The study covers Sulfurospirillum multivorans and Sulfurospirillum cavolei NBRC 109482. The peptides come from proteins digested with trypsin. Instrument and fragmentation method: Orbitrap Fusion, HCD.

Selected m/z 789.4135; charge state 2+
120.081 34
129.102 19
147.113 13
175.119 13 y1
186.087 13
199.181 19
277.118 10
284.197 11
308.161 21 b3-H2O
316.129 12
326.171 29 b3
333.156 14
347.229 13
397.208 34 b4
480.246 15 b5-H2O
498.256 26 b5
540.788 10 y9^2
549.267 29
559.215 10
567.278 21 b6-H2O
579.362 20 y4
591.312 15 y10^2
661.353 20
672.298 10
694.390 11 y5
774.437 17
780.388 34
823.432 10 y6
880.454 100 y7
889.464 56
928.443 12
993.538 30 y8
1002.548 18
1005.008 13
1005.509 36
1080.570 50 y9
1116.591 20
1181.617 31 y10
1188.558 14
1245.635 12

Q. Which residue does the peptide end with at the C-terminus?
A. Arginine, written R.

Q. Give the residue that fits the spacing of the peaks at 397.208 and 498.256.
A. The gap equals 101.048 and corresponds to threonine (T), which has a residue mass of 101.048.

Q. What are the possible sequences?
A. (-17.03)-QTLATSIGEDYKIR - firm
Further peaks fit a co-eluting peptide: QGFENIDINAESLK (2+, m/z 789.39): y1 at 147.113; b2 at 186.087; b3 at 333.156; y3 at 347.229; y6 at 661.353; y7 at 774.437; y8 at 889.464; y9 at 1002.548; y10 at 1116.591; y11 at 1245.635